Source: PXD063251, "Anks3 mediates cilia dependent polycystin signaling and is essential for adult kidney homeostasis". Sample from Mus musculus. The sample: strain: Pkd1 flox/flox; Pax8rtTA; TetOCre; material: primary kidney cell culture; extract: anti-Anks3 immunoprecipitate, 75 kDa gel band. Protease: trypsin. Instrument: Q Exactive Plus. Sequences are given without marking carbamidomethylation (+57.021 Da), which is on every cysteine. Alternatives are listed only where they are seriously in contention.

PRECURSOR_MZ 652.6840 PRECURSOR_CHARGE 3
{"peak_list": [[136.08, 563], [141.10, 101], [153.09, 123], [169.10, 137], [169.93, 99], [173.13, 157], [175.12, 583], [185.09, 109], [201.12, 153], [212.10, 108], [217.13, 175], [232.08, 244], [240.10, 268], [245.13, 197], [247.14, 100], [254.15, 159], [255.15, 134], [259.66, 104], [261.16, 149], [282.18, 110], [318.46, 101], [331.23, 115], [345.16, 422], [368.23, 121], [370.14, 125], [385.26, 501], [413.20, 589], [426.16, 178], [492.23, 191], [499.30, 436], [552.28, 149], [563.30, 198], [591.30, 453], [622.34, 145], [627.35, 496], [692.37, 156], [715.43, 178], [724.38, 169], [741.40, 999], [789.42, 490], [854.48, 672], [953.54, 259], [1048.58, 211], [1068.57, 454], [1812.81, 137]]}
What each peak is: 175.12 -> y1+ +R | 385.26 -> y3+ +PL | 499.30 -> y4+ +N | 627.35 -> y5+ +Q | 741.40 -> y6+ +N | 854.48 -> y7+ +L | 953.54 -> y8+ +V | 1068.57 -> y9+ +D | 232.08 -> b2+ +AC | 345.16 -> b3+ +L | 492.23 -> b4+ +F | 591.30 -> b5+ +V | 368.23 -> y3-NH3+ | 724.38 -> y6-NH3+ | 563.30 -> a5+ | 173.13 -> internal SI-CO | 185.09 -> internal PS | 201.12 -> internal SI | 212.10 -> internal NP | 261.16 -> internal LF | 413.20 -> internal PSID
Interpretation: ACLFVPSIDVLNQNPLR
P(correct): 99%
Molecular formula: C87H142N24O25S; Theoretical neutral mass: 1955.0299 Da; Explained intensity: 64%; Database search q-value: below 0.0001; Organism: Mus musculus; Observed mass: 1955.030 Da